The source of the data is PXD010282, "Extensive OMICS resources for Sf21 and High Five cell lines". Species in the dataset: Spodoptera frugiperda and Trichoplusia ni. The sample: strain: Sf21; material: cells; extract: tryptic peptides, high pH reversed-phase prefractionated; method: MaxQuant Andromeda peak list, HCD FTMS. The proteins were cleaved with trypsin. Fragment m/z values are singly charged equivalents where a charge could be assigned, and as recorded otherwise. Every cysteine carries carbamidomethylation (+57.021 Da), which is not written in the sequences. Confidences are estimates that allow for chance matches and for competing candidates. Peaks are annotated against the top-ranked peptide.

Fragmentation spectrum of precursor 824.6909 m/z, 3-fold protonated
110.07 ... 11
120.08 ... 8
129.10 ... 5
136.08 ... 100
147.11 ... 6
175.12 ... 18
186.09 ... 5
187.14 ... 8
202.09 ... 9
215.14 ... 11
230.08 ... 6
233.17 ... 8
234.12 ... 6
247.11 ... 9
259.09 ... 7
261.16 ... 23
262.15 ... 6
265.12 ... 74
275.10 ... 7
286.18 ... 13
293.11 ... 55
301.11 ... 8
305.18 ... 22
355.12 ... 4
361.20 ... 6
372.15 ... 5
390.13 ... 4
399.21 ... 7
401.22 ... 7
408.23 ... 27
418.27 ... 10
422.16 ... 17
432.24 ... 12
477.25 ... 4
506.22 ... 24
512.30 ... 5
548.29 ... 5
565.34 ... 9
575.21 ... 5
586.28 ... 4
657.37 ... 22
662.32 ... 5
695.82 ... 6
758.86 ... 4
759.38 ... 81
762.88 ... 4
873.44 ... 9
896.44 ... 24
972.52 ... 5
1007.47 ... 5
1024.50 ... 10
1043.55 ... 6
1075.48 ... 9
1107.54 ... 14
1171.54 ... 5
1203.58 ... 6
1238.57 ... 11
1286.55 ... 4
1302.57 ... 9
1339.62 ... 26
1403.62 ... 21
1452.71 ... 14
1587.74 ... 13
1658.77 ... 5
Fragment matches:
mz,ion
136.08,immonium Y
759.38,y6+
265.12,a2+
293.11,b2+
1339.62,y11-CH4SO+
896.44,y7+
1403.62,y11+
175.12,y1+
422.16,b3+
1452.71,y12-CH4SO+
1107.54,y9-CH4SO+
1587.74,y13+
286.18,internal ALT
432.24,y3+
1238.57,y10-CH4SO+
215.14,internal LT
110.07,immonium H
1024.50,y8+
1302.57,y10+
187.14,internal LT-CO
301.11,internal DNA
275.10,b2-H2O+
259.09,internal EE
361.20,y2+
230.08,internal DN
372.15,internal DNAA
1007.47,y8-NH3+
1171.54,y9+
1658.77,y14+
186.09,internal NA
586.28,y9++
758.86,y12++
Best candidate: YEEYDNAALTMM[+15.9949]QHPTEAWR
Chance of being right: 98%
Modifications: oxidation on M12
Chemical formula: C107H154N28O36S2
Theoretical neutral mass: 2471.0522 Da
Mass error: -0.5 ppm
Bond coverage: 14 of 19
Precursor neutral mass: 2471.051 Da